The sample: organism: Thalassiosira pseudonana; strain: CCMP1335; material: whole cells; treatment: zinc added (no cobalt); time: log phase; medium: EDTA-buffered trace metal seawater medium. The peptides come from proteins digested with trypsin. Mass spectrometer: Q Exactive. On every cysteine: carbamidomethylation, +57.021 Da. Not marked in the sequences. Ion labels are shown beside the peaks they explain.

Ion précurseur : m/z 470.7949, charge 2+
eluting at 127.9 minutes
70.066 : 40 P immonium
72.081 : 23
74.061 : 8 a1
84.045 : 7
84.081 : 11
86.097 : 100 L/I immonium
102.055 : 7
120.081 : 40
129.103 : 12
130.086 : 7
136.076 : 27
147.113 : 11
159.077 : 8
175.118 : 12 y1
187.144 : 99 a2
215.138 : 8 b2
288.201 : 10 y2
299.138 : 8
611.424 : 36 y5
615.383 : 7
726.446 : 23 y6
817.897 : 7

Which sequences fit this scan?
TIDPLLIR
ID confidence: confident, 99%

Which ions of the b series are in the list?
b2.